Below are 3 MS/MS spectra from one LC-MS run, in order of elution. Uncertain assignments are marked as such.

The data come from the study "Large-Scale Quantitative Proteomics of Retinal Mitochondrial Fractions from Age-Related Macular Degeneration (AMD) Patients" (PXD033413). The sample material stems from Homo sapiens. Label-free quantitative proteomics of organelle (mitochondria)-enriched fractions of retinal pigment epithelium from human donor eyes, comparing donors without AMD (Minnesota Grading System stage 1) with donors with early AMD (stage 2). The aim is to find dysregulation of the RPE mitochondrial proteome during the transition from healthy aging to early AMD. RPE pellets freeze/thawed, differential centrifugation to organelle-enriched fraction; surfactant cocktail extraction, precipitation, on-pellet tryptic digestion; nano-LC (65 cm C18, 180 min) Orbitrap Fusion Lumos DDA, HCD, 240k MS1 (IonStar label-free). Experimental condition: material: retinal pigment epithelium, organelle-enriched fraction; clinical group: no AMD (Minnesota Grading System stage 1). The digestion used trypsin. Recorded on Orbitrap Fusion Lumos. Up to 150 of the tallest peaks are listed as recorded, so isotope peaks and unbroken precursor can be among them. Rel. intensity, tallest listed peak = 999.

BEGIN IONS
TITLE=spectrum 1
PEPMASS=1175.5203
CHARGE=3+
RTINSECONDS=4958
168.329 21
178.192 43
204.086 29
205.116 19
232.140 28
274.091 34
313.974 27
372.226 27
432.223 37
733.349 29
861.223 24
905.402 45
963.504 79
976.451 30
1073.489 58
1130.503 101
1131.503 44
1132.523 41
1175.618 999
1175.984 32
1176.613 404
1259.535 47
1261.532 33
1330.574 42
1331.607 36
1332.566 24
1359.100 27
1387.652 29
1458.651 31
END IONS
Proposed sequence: SVDAEGPAGDSVDAEGPLGDNIQAEGPAGDSVDAEGR (prob. 0.90)
Marked peaks: 232.140 y2, 432.223 y4, 733.349 y7, 905.402 y9, 976.451 y10, 1073.489 y11, 1130.503 y12, 1131.503 y12 M+1, 1259.535 y13, 1330.574 y14, 1458.651 y15

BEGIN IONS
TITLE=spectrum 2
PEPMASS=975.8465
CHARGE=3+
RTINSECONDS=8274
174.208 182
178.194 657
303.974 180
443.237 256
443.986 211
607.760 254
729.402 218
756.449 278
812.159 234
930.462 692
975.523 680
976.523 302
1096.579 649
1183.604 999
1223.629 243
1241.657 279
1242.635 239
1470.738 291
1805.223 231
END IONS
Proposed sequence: YRIPADVDPLTITSSLSSD[Dehydrated]GVLTVNGPR (prob. 0.25); alternatively YRIPADVDPLTITSSLSS[Dehydrated]DGVLTVNGPR (prob. 0.10)
The doubt is over which residue is modified.
Marked peaks for the first candidate: 443.237 y4, 756.449 y7, 930.462 b8, 1096.579 y11, 1183.604 y12, 1223.629 b11-18, 1241.657 b11, 1470.738 y15

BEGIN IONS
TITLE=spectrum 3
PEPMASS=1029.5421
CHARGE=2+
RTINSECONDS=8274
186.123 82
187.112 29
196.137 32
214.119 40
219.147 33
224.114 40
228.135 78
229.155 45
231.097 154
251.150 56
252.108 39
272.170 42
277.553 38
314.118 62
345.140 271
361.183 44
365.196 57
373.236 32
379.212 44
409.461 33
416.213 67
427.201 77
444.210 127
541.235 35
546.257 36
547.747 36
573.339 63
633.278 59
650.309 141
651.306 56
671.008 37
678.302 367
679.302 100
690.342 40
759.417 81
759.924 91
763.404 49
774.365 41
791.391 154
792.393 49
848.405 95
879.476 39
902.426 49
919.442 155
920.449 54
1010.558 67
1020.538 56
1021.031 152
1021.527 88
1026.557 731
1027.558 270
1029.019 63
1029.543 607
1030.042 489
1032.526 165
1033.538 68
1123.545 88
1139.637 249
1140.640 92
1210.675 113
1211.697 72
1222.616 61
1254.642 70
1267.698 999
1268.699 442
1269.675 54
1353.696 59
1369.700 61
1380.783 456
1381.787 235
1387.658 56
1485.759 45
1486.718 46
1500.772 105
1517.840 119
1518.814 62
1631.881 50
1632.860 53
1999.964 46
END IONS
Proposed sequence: C[Pyro-carbamidomethyl]AVLNHLGALPNIELTSPR (prob. 0.70)
Marked peaks: 224.114 int(NH-28), 228.135 int(LN), 251.150 int(HL), 252.108 int(NH), 272.170 y2, 314.118 b3, 427.201 b4, 573.339 y5, 650.309 a6, 678.302 b6, 679.302 b6 M+1, 759.417 y14^2, 759.924 y14^2 M+1, 774.365 b7-17, 791.391 b7, 792.393 b7 M+1, 848.405 b8, 902.426 b9-17, 919.442 b9, 920.449 b9 M+1, 1020.538 prec-18^2, 1021.031 prec-17^2, 1021.527 prec-17^2 M+1, 1026.557 y9, 1027.558 y9 M+1, 1029.543 prec^2, 1030.042 prec^2 M+1, 1032.526 b10, 1033.538 b10 M+1, 1139.637 y10, 1140.640 y10 M+1, 1210.675 y11, 1267.698 y12, 1268.699 y12 M+1, 1380.783 y13, 1381.787 y13 M+1, 1485.759 b14, 1517.840 y14, 1631.881 y15